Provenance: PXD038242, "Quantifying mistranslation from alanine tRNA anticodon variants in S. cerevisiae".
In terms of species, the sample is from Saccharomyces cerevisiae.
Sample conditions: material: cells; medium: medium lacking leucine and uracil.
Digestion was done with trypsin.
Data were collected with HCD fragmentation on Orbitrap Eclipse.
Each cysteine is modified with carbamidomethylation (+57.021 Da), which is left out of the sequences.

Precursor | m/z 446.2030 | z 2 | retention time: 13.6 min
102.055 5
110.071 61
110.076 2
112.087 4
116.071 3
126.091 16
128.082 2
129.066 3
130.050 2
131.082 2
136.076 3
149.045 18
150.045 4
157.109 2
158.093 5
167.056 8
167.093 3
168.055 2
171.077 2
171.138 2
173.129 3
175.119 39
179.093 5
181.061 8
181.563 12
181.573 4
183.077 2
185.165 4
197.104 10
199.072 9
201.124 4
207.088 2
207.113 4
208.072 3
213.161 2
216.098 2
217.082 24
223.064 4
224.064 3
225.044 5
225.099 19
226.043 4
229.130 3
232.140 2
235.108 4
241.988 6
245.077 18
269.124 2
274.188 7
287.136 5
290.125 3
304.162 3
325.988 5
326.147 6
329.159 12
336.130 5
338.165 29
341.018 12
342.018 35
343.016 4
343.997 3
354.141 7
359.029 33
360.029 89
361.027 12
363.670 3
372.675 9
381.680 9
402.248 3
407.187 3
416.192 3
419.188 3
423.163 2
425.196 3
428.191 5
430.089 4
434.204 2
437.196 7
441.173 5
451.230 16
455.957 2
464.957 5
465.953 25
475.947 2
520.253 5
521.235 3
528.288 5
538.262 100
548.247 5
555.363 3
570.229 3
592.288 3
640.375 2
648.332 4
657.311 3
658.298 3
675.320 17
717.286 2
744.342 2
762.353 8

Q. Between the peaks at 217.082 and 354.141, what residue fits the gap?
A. For a gap of 137.059, the match is histidine (H), with residue mass 137.059.

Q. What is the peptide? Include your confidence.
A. [+42.0106]-SSHSFER, probability 90%

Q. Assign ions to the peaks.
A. 175.119 y1; 304.162 y2; 451.230 y3; 538.262 y4; 675.320 y5; 338.165 y5++; 762.353 y6; 381.680 y6++; 130.050 b1; 217.082 b2; 354.141 b3; 441.173 b4; 717.286 b6; 157.109 y1-H2O; 158.093 y1-NH3; 287.136 y2-NH3; 434.204 y3-NH3; 520.253 y4-H2O; 521.235 y4-NH3; 657.311 y5-H2O; 658.298 y5-NH3; 329.159 y5-H2O++; 744.342 y6-H2O; 372.675 y6-H2O++; 199.072 b2-H2O; 336.130 b3-H2O; 423.163 b4-H2O; 570.229 b5-H2O; 102.055 a1; 326.147 a3; 437.196 precursor-H2O++; 197.104 internal-SH-CO; 207.088 internal-SH-H2O; 207.113 internal-SF-CO; 225.099 internal-SH; 235.108 internal-SF; 110.071 imm. H; 112.087 imm. R-NH3

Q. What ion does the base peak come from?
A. Ion y4 is the peak at m/z 538.262: the last 4 residues (SFER), charge 1+.

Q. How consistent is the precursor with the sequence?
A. The error is +3.6 ppm, given a calculated m/z of 446.2014.

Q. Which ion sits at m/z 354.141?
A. m/z 354.141 = b3; the first 3 residues (SSH), charge 1+.

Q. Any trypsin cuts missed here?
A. No missed cleavages.